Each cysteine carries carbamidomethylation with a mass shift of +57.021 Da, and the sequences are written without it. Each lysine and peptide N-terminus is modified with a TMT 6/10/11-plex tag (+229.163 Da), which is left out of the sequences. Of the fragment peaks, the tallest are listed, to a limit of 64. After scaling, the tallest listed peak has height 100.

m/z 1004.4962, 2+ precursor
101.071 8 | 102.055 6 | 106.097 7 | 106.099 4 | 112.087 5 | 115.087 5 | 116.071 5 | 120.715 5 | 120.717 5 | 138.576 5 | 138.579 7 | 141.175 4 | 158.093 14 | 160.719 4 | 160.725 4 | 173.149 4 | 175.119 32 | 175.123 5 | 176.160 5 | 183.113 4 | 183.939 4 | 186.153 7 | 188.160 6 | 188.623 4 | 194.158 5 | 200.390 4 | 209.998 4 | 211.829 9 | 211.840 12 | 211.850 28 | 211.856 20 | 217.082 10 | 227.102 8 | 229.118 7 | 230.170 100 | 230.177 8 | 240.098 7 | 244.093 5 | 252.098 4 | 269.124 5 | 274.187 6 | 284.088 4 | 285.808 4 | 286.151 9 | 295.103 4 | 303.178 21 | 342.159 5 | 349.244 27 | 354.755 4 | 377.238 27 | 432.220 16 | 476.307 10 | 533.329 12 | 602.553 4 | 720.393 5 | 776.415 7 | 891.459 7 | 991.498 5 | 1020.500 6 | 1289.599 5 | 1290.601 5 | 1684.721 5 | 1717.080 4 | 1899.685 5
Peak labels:
m/z 175.119: y(1)
m/z 303.178: y(2)
m/z 432.220: y(3)
m/z 1289.599: y(11)
m/z 377.238: b(1)
m/z 476.307: b(2)
m/z 533.329: b(3)
m/z 776.415: b(6)
m/z 158.093: y(1)-NH3
m/z 286.151: y(2)-NH3
m/z 349.244: a(1)
m/z 244.093: internal-GAD
m/z 101.071: imm. Q
m/z 102.055: imm. E
m/z 112.087: imm. R-NH3
m/z 230.170: whole tag
m/z 1290.601: y(11) 13C
Leading candidate: FVGADGNEVELTDEQR
Assignment confidence: 0.99
Modifications: only the fixed ones
Formula: C82[13C]4H135N22[15N]O32
Share of listed intensity explained: 51%
Protein's organism: Drosophila melanogaster
Neutral mass: 2006.978 Da
Order not shown by the fragments: A4-D5, N7-D13

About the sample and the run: The sample was sourced from Drosophila melanogaster. Conditions of this sample: material: whole embryos; time: 3-5 h after egg laying (post-MZT); extract: iPOND streptavidin pull-down of EdU-labelled nascent chromatin; multiplexed conditions: EdU pulse and thymidine chase replicates. The digestion used trypsin. Fragmented using HCD.